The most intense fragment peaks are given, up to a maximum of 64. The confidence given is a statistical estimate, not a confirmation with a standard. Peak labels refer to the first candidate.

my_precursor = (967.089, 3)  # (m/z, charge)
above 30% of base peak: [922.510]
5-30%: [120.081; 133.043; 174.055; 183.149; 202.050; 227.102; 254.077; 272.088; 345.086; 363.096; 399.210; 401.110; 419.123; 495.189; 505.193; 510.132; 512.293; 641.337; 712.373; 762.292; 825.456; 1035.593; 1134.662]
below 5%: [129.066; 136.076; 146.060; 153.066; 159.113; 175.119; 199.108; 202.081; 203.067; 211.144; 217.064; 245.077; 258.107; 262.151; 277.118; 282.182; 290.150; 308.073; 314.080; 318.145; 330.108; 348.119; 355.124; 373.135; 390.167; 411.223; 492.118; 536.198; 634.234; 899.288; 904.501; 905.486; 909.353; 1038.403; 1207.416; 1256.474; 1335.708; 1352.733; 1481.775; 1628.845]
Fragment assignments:
- 175.119: y1
- 262.151: y2
- 399.210: y3
- 512.293: y4
- 641.337: y5
- 712.373: y6
- 825.456: y7
- 922.510: y8
- 1035.593: y9
- 1134.662: y10
- 1352.733: y11
- 1481.775: y12
- 1628.845: y13
- 203.067: b2
- 363.096: b3
- 510.132: b4
- 899.288: b7
- 904.501: y8-H2O
- 905.486: y8-NH3
- 1335.708: y11-NH3
- 345.086: b3-H2O
- 492.118: b4-H2O
- 1207.416: b10-CH4SO
- 183.149: int. IP-CO
- 199.108: int. PE-CO
- 211.144: int. IP
- 227.102: int. PE
- 245.077: int. DE
- 258.107: int. EQ
- 277.118: int. FE
- 282.182: int. PLA
- 290.150: int. W(+31.99)V-CO
- 308.073: int. C(+57.02)M(+15.99)
- 318.145: int. W(+31.99)V
- 330.108: int. EW(+31.99)-H2O
- 348.119: int. EW(+31.99)
- 355.124: int. DEQ-H2O
- 373.135: int. DEQ
- 390.167: int. PEY
- 411.223: int. PLAE
- 495.189: int. FEW(+31.99)
- 505.193: int. PEYD
- 536.198: int. YDEQ
- 634.234: int. PEYDE
- 762.292: int. PEYDEQ
- 120.081: imm(F)
- 133.043: imm(C(cam))
- 136.076: imm(Y)
Interpretation: DSC(+57.02)M(+15.99)PEYDEQFEW(+31.99)VIPLAELHSR
Posterior probability: 90%
PTMs: carbamidomethylation on C3, oxidation on M4 and dioxidation on W13; Elemental formula: C126H183N31O44S2; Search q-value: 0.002; Measured neutral mass: 2898.245 Da; Order not fixed by the main ion series: D1-S2, P5-Y7, D8-Q10

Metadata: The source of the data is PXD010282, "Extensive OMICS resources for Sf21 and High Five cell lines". Species in the dataset: Spodoptera frugiperda and Trichoplusia ni. Conditions of this sample: strain: Sf21; material: cells; extract: tryptic peptides, high pH reversed-phase prefractionated; method: MaxQuant Andromeda peak list, HCD FTMS. Proteins were cut into peptides with trypsin. The software merged each recognised isotope cluster into one peak at charge 1.